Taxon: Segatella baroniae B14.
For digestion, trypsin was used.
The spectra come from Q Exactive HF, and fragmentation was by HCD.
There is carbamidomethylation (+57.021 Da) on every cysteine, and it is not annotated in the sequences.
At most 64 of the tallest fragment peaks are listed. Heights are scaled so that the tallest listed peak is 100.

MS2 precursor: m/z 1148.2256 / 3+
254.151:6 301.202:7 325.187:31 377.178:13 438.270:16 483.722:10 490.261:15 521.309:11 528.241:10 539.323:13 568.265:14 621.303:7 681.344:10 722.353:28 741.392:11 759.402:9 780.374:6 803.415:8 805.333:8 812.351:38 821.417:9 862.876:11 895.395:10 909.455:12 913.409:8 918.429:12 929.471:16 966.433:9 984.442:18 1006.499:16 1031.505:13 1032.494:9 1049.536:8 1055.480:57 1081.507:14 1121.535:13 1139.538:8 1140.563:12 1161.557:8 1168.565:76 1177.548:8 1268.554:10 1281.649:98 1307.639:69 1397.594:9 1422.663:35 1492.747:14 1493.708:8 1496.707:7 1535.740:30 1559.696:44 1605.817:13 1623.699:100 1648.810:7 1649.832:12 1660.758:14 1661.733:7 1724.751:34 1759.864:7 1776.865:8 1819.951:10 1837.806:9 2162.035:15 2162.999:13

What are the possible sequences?
LHPDYEASAAIIPNLLTPEEM(ox)DNAVTMLSDR (very high)

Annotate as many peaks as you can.
325.187 = int IPN, 377.178 = y3, 438.270 = int IIPN, 483.722 = b9-H2O++, 490.261 = y4, 528.241 = b10++, 621.303 = y5, 722.353 = y6, 803.415 = b15++, 812.351 = y14++, 821.417 = y7, 862.876 = y15++, 895.395 = b8-H2O, 913.409 = b8, 966.433 = b9-H2O, 984.442 = b9, 1006.499 = y9, 1032.494 = y28+++, 1055.480 = b10, 1081.507 = y19++, 1121.535 = y10, 1140.563 = a11, 1161.557 = b21++, 1168.565 = b11, 1268.554 = y11, 1281.649 = b12, 1397.594 = y12, 1492.747 = b14, 1559.696 = y14-CH4SO, 1605.817 = b15, 1623.699 = y14, 1660.758 = y15-CH4SO, 1724.751 = y15, 1819.951 = b17, 1837.806 = y16, 2162.035 = y19
Probable co-eluting peptide: GTIVM(ox)QLLDPATEEVIYEEK [z=2] - 568.265 = y4, 681.344 = y5, 759.402 = b7, 909.455 = y7, 1307.639 = y11, 1422.663 = y12, 1535.740 = y13